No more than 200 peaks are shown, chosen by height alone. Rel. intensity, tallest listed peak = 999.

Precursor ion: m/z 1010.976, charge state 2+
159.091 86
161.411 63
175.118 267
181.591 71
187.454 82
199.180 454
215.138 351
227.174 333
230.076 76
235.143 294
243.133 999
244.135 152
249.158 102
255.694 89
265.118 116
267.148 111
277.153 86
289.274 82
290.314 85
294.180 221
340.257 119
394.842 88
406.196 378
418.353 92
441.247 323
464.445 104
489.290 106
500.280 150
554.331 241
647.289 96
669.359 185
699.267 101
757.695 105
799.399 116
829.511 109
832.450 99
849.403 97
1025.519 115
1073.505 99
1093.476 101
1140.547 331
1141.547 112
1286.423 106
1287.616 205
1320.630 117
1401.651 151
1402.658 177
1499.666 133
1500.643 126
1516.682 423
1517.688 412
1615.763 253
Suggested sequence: LEYVDNFDNLEDIFFK 99%
Modifications: none | Formula: C95H133N19O30 | Theoretical neutral mass: 2019.9466 Da | Matched intensity: 56% | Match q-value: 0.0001 | Observed mass: 2019.937 Da | Order not shown by the fragments: L1-E2, N9-E11, F15-K16
Assigned peaks:
- 243.133: b2
- 1516.682: y12
- 1517.688: y12 13C
- 406.196: b3
- 215.138: a2
- 1140.547: y9
- 441.247: y3
- 1615.763: y13
- 554.331: y4
- 294.180: y2
- 1287.616: y10
- 669.359: y5
- 1402.658: y11 13C
- 244.135: b2 13C
- 1401.651: y11
- 1499.666: y12-NH3
- 1025.519: y8
- 1141.547: y9 13C
- 277.153: y2-NH3
- 230.076: int. DN

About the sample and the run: Digestion was done with trypsin. Tandem mass spectra were obtained on Orbitrap Fusion Lumos by means of HCD fragmentation.